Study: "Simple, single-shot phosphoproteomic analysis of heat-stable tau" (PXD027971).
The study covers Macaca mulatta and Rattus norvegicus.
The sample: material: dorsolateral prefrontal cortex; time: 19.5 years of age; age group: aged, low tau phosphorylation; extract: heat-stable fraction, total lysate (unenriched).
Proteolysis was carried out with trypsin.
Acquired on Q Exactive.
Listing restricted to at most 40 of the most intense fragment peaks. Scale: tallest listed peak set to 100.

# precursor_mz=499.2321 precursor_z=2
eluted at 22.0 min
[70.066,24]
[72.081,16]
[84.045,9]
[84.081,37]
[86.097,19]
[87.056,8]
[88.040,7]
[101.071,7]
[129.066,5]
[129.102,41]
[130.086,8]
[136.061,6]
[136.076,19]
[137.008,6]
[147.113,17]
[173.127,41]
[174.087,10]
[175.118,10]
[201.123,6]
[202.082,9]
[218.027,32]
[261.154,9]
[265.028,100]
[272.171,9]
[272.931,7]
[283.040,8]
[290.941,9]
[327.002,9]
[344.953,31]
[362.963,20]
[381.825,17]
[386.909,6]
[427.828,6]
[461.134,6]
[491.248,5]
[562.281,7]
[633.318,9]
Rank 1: NSYAATENK [0.99]
Mods: none | Elemental formula: C41H64N12O17 | Error: -1.6 ppm | Cleavages seen: 6 of 8 | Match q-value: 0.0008 | Residues whose order the peaks leave open: N1-S2, T6-E7
What each peak is:
Imm-E-H2O 84.045
Imm-K-NH3 84.081
a1 87.056
y1-H2O 129.102
y1-NH3 130.086
Imm-Y 136.076
y1 147.113
a2 174.087
b2 202.082
y2 261.154
y4 491.248
y5 562.281
y6 633.318